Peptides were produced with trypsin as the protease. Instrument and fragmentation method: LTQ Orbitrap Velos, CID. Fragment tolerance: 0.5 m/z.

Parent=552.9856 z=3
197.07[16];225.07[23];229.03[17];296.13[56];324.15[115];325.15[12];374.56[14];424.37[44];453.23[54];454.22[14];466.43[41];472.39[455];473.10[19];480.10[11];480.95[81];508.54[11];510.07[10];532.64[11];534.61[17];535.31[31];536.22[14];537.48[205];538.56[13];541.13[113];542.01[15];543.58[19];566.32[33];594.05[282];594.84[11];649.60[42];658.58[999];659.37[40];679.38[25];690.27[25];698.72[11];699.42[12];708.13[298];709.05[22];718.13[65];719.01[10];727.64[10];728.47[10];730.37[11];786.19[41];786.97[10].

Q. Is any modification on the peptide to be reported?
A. None to report.

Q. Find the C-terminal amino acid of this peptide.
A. Lysine (K).

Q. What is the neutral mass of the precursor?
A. Taking the proton mass 1.00728 off the m/z and then multiplying by 3 gives 1655.935 Da.

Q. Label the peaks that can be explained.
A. 424.37 [y8 2+] | 480.95 [y9 2+] | 537.48 [y10 2+] | 594.05 [y11 2+] | 658.58 [y12 2+] | 708.13 [y13 2+] | 649.60 [y12-H2O 2+] | 225.07 [b2-H2O] | 324.15 [b3-H2O] | 453.23 [b4-H2O] | 566.32 [b5-H2O] | 679.38 [b6-H2O] | 454.22 [b4-H2O 13C]

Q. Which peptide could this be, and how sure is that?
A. ELVELLIVSGDVDKK (very high)

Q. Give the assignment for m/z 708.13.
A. For m/z 708.13, the assignment is y13 2+: the last 13 residues (VELLIVSGDVDKK), charge 2+.

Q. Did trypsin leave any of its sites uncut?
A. The chain stayed uncut after K14, which makes 1.